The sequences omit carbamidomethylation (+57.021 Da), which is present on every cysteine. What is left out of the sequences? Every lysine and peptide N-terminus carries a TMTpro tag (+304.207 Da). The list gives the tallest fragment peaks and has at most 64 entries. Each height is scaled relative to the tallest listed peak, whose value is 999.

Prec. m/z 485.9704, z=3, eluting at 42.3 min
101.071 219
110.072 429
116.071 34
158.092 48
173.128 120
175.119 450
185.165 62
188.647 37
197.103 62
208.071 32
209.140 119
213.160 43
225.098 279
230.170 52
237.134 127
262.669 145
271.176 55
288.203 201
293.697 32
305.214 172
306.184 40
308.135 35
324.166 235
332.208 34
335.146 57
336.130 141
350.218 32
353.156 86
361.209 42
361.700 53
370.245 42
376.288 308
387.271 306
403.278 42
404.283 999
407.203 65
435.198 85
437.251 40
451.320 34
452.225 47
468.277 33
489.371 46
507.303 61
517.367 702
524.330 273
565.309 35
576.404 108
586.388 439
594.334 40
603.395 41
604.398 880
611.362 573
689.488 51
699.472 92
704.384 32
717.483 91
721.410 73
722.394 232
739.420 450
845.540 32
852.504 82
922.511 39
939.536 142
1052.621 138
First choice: VLSIQSHVIR (confidence 99%)
PTMs: only the fixed ones; Formula: C59[13C]7H115N17[15N]2O17; Intensity explained: 91%; Protein's organism: Homo sapiens; Order not fixed by the main ion series: none
Annotation:
101.071 219 Imm-Q
110.072 429 Imm-H
116.071 34 ?
158.092 48 y1-NH3
173.128 120 ?
175.119 450 y1
185.165 62 internal VI-CO
188.647 37 ?
197.103 62 internal SH-CO
208.071 32 ?
209.140 119 internal HV-CO
213.160 43 internal VI
225.098 279 internal SH
230.170 52 ?
237.134 127 internal HV
262.669 145 y4^2+
271.176 55 y2-NH3
288.203 201 y2
293.697 32 ?
305.214 172 intact tag
306.184 40 y5^2+
308.135 35 ?
324.166 235 internal SHV
332.208 34 ?
335.146 57 internal QSH-H2O
336.130 141 ?
350.218 32 internal HVI
353.156 86 internal QSH
361.209 42 y6-H2O^2+
361.700 53 y6-NH3^2+
370.245 42 y3-NH3
376.288 308 a1
387.271 306 y3
403.278 42 ?
404.283 999 b1
407.203 65 ?
435.198 85 ?
437.251 40 internal SHVI
451.320 34 ?
452.225 47 internal QSHV
468.277 33 ?
489.371 46 a2
507.303 61 y4-NH3
517.367 702 b2
524.330 273 y4
565.309 35 ?
576.404 108 a3
586.388 439 b3-H2O
594.334 40 y5-NH3
603.395 41 ?
604.398 880 b3
611.362 573 y5
689.488 51 a4
699.472 92 b4-H2O
704.384 32 ?
717.483 91 b4
721.410 73 y6-H2O
722.394 232 y6-NH3
739.420 450 y6
845.540 32 b5
852.504 82 y7
922.511 39 y8-NH3
939.536 142 y8
1052.621 138 y9

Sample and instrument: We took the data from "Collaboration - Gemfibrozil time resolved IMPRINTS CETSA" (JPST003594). Material from Homo sapiens was analysed. The sample: strain: PC3; fraction: 18. Digestion: trypsin. The peptide ions were fragmented by HCD; the mass spectrometer was Q Exactive.